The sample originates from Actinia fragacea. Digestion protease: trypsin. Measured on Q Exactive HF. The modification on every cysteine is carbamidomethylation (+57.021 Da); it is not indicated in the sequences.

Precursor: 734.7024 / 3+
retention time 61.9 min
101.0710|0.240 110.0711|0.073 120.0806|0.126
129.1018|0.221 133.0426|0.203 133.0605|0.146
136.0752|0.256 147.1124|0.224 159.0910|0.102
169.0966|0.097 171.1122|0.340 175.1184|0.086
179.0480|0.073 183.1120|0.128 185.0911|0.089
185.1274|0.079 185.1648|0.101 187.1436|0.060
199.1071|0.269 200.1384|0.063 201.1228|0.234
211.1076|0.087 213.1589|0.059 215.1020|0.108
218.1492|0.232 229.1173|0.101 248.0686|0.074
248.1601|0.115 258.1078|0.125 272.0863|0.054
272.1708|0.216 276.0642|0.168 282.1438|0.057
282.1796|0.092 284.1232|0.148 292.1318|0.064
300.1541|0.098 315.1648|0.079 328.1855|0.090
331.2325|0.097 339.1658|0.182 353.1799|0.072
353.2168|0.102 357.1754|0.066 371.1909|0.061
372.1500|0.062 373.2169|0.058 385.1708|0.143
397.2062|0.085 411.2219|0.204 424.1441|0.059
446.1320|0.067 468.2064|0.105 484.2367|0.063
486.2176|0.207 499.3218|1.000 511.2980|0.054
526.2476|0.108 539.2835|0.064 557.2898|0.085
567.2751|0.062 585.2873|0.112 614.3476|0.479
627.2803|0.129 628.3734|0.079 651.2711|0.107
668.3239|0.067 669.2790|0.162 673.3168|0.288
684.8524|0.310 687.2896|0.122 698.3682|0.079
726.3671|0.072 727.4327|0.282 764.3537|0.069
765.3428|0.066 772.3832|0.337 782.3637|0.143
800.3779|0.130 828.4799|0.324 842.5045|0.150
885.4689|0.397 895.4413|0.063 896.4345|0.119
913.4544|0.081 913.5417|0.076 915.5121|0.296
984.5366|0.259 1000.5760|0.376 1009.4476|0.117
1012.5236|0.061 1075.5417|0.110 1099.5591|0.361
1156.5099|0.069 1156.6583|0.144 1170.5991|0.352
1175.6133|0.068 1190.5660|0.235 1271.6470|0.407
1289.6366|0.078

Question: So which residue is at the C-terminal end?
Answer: Lysine (K)

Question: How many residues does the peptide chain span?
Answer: Length: 20 residues.

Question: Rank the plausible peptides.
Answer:
1. EVQENSLLVDCSTIDPAIAK: firm, 99%

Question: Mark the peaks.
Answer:
| m/z | ion |
|---|---|
| 101.0710 | Imm-Q |
| 129.1018 | y1-H2O |
| 133.0426 | Imm-C(cam) |
| 147.1124 | y1 |
| 200.1384 | y2-H2O |
| 201.1228 | a2 |
| 211.1076 | b2-H2O |
| 218.1492 | y2 |
| 229.1173 | b2 |
| 282.1796 | internal PAI |
| 284.1232 | internal DPA |
| 315.1648 | internal NSL |
| 328.1855 | internal LVD |
| 331.2325 | y3 |
| 339.1658 | b3-H2O |
| 353.2168 | internal PAIA |
| 357.1754 | b3 |
| 372.1500 | internal QEN |
| 397.2062 | internal IDPA |
| 468.2064 | b4-H2O |
| 486.2176 | b4 |
| 499.3218 | y5 |
| 614.3476 | y6 |
| 669.2790 | b6-H2O |
| 687.2896 | b6 |
| 727.4327 | y7 |
| 782.3637 | b7-H2O |
| 800.3779 | b7 |
| 828.4799 | y8 |
| 895.4413 | b8-H2O |
| 896.4345 | b8-NH3 |
| 913.4544 | b8 |
| 915.5121 | y9 |
| 1012.5236 | b9 |
| 1075.5417 | y10 |
| 1190.5660 | y11 |
| 1289.6366 | y12 |
Looks chimeric with: TPTADVLVFDYTK (2+), giving b2 199.1071, y2 248.1601, b3 300.1541, b4 371.1909, y3 411.2219, y4 526.2476, b6 585.2873, y5 673.3168, b7 698.3682, y6 772.3832, y7 885.4689, y8 984.5366, y9 1099.5591, y10 1170.5991, y11 1271.6470